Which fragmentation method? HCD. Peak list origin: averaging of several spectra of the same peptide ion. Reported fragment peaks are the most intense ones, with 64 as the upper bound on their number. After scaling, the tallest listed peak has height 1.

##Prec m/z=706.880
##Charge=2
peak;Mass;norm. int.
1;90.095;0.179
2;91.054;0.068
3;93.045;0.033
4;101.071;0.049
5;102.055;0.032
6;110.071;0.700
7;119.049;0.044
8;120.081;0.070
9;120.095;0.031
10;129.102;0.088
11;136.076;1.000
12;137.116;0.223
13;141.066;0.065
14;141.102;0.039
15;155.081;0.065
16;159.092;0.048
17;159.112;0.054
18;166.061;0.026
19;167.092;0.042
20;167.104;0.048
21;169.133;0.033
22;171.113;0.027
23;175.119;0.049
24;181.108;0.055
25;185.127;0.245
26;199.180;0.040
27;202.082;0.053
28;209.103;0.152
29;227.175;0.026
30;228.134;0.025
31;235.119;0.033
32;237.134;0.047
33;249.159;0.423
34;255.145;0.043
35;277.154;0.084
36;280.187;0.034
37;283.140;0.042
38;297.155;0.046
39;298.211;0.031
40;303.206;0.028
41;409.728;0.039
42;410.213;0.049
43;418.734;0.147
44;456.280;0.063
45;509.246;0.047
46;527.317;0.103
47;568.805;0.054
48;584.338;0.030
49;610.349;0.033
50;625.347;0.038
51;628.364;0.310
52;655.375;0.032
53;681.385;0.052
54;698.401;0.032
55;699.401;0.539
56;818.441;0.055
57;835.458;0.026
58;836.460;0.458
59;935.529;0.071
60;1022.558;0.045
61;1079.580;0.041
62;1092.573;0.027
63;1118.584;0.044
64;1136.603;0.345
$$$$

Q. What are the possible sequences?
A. YLGGSVHATAGTLR(+10)
Chance of being right: 99%

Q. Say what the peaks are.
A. 110.07 (imm H) | 136.08 (imm Y) | 171.11 (int LG) | 181.11 (int HA-CO) | 185.13 (y1) | 202.08 (int GGS) | 209.10 (int HA) | 228.13 (int LGG) | 237.13 (int VH) | 249.16 (a2) | 277.15 (b2) | 298.21 (y2) | 409.73 (y8-H2O²⁺) | 418.73 (y8²⁺) | 456.28 (y4) | 527.32 (y5) | 568.81 (y12²⁺) | 610.35 (y6-H2O) | 625.35 (y13²⁺) | 628.36 (y6) | 681.39 (y7-H2O) | 699.40 (y7) | 836.46 (y8) | 935.53 (y9) | 1022.56 (y10) | 1079.58 (y11) | 1118.58 (y12-H2O) | 1136.60 (y12)

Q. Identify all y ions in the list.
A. y1, y2, y4, y5, y6, y7, y8, y9, y10, y11, y12 and y13.